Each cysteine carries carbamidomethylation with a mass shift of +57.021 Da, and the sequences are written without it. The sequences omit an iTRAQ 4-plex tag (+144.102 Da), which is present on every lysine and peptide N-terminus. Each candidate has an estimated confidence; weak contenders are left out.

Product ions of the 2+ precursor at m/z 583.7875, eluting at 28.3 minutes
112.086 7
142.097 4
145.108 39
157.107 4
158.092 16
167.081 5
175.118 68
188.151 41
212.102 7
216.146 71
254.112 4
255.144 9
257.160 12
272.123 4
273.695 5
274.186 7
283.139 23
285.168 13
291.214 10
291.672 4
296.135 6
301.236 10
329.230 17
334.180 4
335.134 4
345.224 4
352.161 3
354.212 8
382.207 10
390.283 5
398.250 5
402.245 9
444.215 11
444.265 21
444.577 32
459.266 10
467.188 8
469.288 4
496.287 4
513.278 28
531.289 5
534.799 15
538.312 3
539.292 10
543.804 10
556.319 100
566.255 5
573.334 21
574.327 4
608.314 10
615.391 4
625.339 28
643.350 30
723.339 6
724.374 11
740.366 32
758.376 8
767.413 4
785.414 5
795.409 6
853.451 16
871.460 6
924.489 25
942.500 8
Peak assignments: 175.118 (y1 +R) | 274.186 (y2 +V) | 345.224 (y3 +A) | 402.245 (y4 +G) | 459.266 (y5 +G) | 556.319 (y6 +P) | 216.146 (b1 +A) | 329.230 (b2 +I) | 157.107 (y1-H2O) | 158.092 (y1-NH3) | 257.160 (y2-NH3) | 539.292 (y6-NH3) | 625.339 (y7-H3PO4) | 740.366 (y8-H3PO4) | 853.451 (y9-H3PO4) | 513.278 (b4-H3PO4) | 724.374 (b7-H3PO4) | 795.409 (b8-H3PO4) | 188.151 (a1) | 301.236 (a2) | 534.799 (precursor-H3PO4++) | 212.102 (PGG internal) | 283.139 (PGGA internal) | 382.207 (PGGAV internal) | 112.086 (imm R-NH3) | 145.108 (whole tag)
Likeliest peptide: AIDS[Phospho]PGGAVR 99%
Calculated mass: 1165.5614 Da | Mass error: -0.8 ppm | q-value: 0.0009 | From protein: PH domain leucine-rich repeat-containing protein phosphatase 1 (PHLPP1, O60346) | Taxon: Homo sapiens | Observed mass: 1165.560 Da

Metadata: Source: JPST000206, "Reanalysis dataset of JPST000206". The biological material was derived from Homo sapiens. Conditions of this sample: strain: HCT116; material: cells; extract: IMAC phosphopeptide enrichment; itraq mix: metastatic clone (116, 117) and non-metastatic parent clone (114, 115). Cleaved with trypsin. Recorded on LTQ Orbitrap Velos.